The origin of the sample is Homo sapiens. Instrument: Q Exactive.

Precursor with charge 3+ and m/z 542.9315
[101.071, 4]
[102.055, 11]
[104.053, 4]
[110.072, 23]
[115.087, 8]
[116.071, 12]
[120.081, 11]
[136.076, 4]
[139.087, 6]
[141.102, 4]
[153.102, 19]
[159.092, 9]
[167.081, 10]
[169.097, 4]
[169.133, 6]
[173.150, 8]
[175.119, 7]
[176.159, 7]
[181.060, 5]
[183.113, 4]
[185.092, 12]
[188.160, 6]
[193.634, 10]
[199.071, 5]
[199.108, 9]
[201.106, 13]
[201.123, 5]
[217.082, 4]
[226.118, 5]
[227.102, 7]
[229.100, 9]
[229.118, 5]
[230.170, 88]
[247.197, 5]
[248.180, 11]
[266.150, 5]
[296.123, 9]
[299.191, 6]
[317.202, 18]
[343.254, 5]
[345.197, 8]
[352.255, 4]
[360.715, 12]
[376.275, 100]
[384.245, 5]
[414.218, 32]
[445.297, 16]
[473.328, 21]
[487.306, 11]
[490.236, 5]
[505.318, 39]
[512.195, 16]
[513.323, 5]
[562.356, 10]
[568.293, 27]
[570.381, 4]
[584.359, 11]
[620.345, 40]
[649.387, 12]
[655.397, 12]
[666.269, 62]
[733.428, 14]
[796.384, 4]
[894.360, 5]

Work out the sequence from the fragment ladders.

The neutral mass calculated from the precursor m/z 542.9315 and charge 3+ is 1625.773 Da.

y ladder as read from the C-terminus, with water plus a proton (19.018) as the base:
y1 376.275: +357.257 = K(+229.16)
y2 505.318: +129.043 = E
y3 620.345: +115.027 = D
y4 733.428: +113.083 = L/I
Last y -> MH+ (whole peptide): 893.35 = an unresolved gap

From a start of one proton (1.007), the b ions read from the N-terminal end:
b1 345.197: +344.190 = D with the terminal +229.16
b2 512.195: +166.998 = S(+79.97)
b4 666.269: +154.074 = tentatively G + P, order unknown
b6 894.360: +228.091 = tentatively M + P, or N + N, order unknown

These singly charged ions give only part of the sequence: (+229.16)-DS(+79.97)<gap 154.074><gap 228.091>LDEK(+229.16). I and L are not distinguished.

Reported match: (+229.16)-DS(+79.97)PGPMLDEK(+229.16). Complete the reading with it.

The gap of 154.074 is PG, calculated 154.074.
The gap of 228.091 is PM, calculated 228.093.
Calculated mass 1625.778 Da; observed 1625.773 Da.

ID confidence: confident
Peak annotations:
376.275,y1+
505.318,y2+
620.345,y3+
733.428,y4+
345.197,b1+
512.195,b2+
666.269,b4+
894.360,b6+
487.306,y2-H2O+
414.218,b2-H3PO4+
568.293,b4-H3PO4+
796.384,b6-H3PO4+
317.202,a1+
201.106,int PM-CO
201.123,int LD-CO
229.100,int PM
229.118,int LD
102.055,imm(E)
104.053,imm(M)
230.170,cleaved tag